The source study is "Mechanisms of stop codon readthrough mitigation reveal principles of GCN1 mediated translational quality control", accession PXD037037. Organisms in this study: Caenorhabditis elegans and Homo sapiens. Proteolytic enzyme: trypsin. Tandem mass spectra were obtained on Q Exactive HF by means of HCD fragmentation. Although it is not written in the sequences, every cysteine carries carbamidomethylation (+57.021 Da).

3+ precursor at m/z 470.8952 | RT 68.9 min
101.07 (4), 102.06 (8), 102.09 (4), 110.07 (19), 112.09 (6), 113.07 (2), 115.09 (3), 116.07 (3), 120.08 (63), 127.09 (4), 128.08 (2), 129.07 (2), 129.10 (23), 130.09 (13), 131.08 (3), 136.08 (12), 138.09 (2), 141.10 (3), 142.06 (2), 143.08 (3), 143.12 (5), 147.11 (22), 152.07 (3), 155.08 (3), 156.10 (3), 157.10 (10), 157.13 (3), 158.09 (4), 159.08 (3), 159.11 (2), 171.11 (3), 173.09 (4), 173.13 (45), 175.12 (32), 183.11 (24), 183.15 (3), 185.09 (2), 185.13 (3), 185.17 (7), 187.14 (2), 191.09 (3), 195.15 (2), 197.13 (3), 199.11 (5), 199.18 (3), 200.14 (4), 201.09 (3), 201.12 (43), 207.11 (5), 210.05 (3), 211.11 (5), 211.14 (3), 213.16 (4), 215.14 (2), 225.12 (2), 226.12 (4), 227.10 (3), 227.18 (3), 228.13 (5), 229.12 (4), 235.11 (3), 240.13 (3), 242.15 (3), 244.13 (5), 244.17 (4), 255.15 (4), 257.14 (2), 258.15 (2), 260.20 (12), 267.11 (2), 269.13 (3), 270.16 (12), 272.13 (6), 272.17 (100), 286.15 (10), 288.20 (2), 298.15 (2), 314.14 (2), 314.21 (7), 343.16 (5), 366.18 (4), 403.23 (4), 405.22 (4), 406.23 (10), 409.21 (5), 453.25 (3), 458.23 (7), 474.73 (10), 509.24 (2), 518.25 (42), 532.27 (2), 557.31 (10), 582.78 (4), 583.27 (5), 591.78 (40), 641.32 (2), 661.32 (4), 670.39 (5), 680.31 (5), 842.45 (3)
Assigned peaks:
  175.12 y1 +R
  403.23 y3 +VE
  532.27 y4 +E
  661.32 y5 +E
  409.21 y6++ +R
  474.73 y7++ +M
  518.25 y8++ +S
  591.78 y9++ +F
  641.32 y10++ +V
  229.12 b2 +EV
  158.09 y1-NH3
  286.15 y2-H2O
  509.24 y8-H2O++
  582.78 y9-H2O++
  583.27 y9-NH3++
  211.11 b2-H2O
  102.06 a1
  201.12 a2
  112.09 imm. R-NH3
  120.08 imm. F
Putative IDs:
#1 EVFSMREEVER	0.99
Mods: none
Intensity explained: 36%
Protein: Moesin/ezrin/radixin homolog 1 (erm-1, G5EGU8)
Position in protein: 424-434
Organism: Caenorhabditis elegans